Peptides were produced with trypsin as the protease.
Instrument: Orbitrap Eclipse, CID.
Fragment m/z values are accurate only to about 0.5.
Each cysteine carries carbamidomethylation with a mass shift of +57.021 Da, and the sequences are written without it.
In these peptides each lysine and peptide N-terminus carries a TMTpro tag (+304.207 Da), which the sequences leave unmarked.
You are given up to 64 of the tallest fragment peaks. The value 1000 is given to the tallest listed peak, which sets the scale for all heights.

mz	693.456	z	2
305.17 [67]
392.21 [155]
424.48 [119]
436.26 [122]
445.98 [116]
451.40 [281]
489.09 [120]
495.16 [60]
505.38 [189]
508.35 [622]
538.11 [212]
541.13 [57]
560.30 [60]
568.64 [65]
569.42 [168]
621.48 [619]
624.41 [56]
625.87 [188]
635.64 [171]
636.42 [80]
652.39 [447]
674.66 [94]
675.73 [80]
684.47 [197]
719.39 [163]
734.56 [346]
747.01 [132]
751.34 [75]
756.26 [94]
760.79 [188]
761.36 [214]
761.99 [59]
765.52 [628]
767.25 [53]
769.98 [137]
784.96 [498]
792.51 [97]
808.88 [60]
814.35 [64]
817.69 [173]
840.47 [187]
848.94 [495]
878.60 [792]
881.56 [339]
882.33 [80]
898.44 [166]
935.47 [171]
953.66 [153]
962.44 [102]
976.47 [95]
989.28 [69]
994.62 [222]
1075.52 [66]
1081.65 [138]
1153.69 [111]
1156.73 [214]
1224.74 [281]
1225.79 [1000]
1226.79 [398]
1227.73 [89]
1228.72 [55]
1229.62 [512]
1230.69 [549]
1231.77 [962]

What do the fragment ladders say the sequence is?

The precursor ion (m/z 693.456, charge 2+) has a neutral mass of 1384.897 Da.

y fragments, read from the C-terminus, starting with one water and one proton (19.018):
y1 451.40: +432.38 = K(+304.21)
y2 508.35: +56.95 = G
y3 621.48: +113.13 = L/I
y4 734.56: +113.08 = L/I
y5 881.56: +147.00 = F
y6 994.62: +113.06 = L/I
Remainder from the last y ion to MH+: 391.28 = S with the terminal +304.21

b ions read from the N-terminal end; the starting point is a proton (1.007):
b1 392.21: +391.20 = S with the terminal +304.21
b2 505.38: +113.17 = L/I
b3 652.39: +147.01 = F
b4 765.52: +113.13 = L/I
b5 878.60: +113.08 = L/I
From the final b ion to the whole peptide (MH+ minus water): 489.29 = a gap that may be G + K(+304.21) (this step gives no order)

Sequence matched: SLFLLGK (theoretical mass 1384.894 Da). These steps cannot tell L from I.

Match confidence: 0.99
Labelled peaks: 392.21 b_1 | 451.40 y_1 | 505.38 b_2 | 508.35 y_2 | 621.48 y_3 | 624.41 a_3 | 652.39 b_3 | 684.47 parent-H2O++ | 734.56 y_4 | 765.52 b_4 | 878.60 b_5 | 881.56 y_5 | 994.62 y_6